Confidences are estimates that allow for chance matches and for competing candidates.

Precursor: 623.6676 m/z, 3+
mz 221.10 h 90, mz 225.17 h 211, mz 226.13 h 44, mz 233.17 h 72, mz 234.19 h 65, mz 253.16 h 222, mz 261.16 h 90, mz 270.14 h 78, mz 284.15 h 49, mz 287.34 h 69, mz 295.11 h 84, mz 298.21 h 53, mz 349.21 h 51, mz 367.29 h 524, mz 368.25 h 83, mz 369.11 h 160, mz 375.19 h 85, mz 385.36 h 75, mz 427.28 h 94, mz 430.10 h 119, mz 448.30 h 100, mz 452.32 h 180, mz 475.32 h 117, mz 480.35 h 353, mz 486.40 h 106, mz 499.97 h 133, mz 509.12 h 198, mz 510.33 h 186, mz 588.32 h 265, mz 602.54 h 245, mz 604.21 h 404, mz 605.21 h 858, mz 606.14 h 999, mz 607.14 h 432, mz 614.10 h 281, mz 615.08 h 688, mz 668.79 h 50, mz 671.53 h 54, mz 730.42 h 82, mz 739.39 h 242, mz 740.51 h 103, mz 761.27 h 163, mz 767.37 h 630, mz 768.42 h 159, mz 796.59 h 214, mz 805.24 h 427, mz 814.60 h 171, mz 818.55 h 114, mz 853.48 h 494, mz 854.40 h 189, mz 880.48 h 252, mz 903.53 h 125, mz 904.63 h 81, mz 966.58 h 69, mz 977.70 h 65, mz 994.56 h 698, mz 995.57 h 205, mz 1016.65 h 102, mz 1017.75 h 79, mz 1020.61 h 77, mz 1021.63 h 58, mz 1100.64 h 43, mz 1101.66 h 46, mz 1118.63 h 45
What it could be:
1. FLTK(cam)WGLINYQVDSK | toss-up, 60%
2. (cam)-FLTKWGLINYQVDSK | long shot, 10%
The site of the modification is ambiguous.
Fragment assignments for the leading candidate: a(2) 233.17, b(2) 261.16, y(3) 349.21, b(5) 2+ 367.29, y(7) 2+ 427.28, y(4) 448.30, b(7) 2+ 452.32, b(8)-H2O 2+ 499.97, b(8) 2+ 509.12, y(6) 739.39, y(6) iso1 740.51, b(12) 2+ 761.27, y(13) 2+ 805.24, b(13) 2+ 818.55, y(7) 853.48, y(7) iso1 854.40, b(7) 903.53, b(7) iso1 904.63, y(8) 966.58, b(8) 1016.65, b(8) iso1 1017.75, y(10)-H2O 1118.63

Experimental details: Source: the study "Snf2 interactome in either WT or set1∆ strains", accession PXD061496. Organism: Saccharomyces cerevisiae. The study asks whether the histone H3K4 methyltransferase complex SET1C/COMPASS interacts with and methylates the SWI/SNF remodeler subunit Snf2 in vivo. GFP-tagged Snf2 was affinity-purified with GFP nanobodies from wild-type and set1 deletion yeast strains (three biological replicates each, plus untagged controls), and co-purifying proteins and modifications were identified by LC-MS/MS. Conditions of this sample: material: Snf2-GFP affinity purification; extract: GFP nanobody pull-down, in-gel trypsin digest. Digestion of the proteins employed trypsin. MS/MS acquired on Orbitrap Fusion. Fragments were measured at unit resolution, so match them within 0.5 m/z.